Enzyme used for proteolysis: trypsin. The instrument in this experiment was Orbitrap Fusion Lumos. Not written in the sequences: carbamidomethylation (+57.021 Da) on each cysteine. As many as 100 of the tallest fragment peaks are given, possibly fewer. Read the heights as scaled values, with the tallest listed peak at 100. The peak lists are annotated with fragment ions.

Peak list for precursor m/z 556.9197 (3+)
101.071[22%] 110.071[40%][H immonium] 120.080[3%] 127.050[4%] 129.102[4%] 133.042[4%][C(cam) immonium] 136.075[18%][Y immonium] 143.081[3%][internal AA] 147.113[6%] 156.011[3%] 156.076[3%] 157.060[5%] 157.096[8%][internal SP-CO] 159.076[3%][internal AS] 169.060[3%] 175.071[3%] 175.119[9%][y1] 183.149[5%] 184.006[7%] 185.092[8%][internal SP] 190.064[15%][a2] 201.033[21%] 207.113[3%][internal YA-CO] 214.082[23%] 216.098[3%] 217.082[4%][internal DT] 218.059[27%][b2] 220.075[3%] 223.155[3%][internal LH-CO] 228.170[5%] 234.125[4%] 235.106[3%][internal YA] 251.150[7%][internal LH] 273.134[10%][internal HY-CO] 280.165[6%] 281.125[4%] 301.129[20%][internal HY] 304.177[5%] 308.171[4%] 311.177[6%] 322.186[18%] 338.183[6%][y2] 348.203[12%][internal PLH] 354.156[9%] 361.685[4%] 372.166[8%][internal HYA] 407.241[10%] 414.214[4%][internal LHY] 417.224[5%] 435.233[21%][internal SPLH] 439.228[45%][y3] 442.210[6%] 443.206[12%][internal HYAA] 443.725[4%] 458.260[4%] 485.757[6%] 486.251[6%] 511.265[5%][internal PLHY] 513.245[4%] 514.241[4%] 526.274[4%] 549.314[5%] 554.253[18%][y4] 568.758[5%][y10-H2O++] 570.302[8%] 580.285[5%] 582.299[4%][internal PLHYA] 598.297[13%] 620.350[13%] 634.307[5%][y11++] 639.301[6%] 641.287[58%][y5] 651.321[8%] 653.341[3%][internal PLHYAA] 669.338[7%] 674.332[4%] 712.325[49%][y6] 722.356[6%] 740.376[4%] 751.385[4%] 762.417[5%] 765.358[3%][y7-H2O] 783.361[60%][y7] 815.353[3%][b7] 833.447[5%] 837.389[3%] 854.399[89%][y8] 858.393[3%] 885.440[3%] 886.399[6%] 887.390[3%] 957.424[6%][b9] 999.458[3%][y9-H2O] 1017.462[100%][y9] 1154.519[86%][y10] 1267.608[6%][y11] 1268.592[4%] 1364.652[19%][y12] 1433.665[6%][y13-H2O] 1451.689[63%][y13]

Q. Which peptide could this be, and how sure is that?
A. GCSPLHYAAASDTYR
Certainty: firm, 99%
Other possibilities: nothing close

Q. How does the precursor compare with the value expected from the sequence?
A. Error in ppm: +0.6 (calculated m/z 556.9193).

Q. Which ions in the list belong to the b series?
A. b2, b7 and b9.

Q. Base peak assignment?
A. That's y9 at m/z 1017.462, in other words the last 9 residues (YAAASDTYR), charge 1+.